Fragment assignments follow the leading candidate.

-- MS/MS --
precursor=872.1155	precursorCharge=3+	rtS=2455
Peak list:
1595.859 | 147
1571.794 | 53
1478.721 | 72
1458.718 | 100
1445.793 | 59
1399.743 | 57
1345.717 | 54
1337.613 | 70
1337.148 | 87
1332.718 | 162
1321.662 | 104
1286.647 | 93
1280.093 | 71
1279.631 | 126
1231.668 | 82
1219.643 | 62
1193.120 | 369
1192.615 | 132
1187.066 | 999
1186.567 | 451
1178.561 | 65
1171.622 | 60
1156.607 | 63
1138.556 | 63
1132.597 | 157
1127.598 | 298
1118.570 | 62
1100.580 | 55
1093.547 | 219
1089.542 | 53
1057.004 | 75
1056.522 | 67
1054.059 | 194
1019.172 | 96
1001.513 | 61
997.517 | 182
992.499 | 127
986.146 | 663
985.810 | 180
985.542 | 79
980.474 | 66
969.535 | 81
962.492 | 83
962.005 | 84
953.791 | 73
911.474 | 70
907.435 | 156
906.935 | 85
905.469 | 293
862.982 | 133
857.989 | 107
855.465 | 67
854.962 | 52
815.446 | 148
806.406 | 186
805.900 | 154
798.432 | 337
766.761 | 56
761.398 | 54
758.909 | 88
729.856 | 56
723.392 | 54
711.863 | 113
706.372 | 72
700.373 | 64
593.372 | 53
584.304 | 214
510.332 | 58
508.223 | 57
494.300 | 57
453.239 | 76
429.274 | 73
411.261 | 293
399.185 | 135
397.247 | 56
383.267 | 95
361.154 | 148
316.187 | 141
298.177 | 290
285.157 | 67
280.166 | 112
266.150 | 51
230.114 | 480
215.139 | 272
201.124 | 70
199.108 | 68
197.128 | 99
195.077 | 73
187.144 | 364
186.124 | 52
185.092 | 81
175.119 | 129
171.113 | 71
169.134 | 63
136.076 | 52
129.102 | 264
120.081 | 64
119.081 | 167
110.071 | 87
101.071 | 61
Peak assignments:
175.12 → y1
905.47 → y8
453.24 → y8^2
992.50 → y9
1093.55 → y10
1192.62 → y11
1321.66 → y12
1458.72 → y13
729.86 → y13^2
1571.79 → y14
911.47 → y16^2
962.01 → y17^2
997.52 → y18^2
1054.06 → y19^2
1127.60 → y20^2
1193.12 → y21^2
230.11 → b2
361.15 → b3
508.22 → b4
711.86 → b12^2
761.40 → b13^2
101.07 → imm Q
110.07 → imm H
120.08 → imm F
Hits:
* TQMFIATHLLHEVTSPQAFGMVR (very high)
Chemical formula: C117H184N32O32S2
Calculated mass: 2613.3196 Da
Share of listed intensity explained: 27%
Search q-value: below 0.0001
Source protein: 3-isopropylmalate dehydratase large subunit (leuC, B2UPW8)
Protein's organism: Akkermansia muciniphila
Neutral mass: 2613.325 Da
Order not shown by the fragments: T1-Q2, H8-L9, P16-V22

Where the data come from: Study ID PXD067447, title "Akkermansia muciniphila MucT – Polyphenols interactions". Taxonomy: Akkermansia muciniphila ATCC BAA-835. The sample: strain: MucT (ATCC BAA-835); material: cells; medium: basal medium; treatment: vehicle control; time: 12 h. The proteins had been digested by trypsin. How were the spectra acquired? On Orbitrap Exploris 480, using HCD.